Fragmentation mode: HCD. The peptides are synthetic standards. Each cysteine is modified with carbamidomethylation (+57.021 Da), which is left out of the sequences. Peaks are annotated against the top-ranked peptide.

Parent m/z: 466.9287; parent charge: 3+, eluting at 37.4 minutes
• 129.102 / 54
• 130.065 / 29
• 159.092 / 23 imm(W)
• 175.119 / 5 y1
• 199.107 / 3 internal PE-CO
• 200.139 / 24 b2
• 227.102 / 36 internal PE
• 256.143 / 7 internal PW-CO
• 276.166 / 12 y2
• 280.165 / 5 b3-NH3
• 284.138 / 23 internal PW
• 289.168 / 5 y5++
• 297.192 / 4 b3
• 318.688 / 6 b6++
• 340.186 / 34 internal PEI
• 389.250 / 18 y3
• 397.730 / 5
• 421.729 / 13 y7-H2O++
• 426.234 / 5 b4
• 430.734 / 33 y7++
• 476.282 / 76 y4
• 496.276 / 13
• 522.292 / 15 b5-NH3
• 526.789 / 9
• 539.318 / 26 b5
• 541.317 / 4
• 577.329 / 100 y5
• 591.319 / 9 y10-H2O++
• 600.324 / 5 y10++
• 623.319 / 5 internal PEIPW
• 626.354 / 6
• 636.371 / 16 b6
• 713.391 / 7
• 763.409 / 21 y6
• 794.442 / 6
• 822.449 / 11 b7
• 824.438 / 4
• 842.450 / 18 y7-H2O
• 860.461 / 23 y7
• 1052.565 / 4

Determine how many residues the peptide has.
Peptide length = 12 residues.

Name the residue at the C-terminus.
R (arginine).

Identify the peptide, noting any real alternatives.
AKPEIPWTSLTR (near certain)

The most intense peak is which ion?
That's y5 at m/z 577.329, in other words the last 5 residues (TSLTR), charge 1+.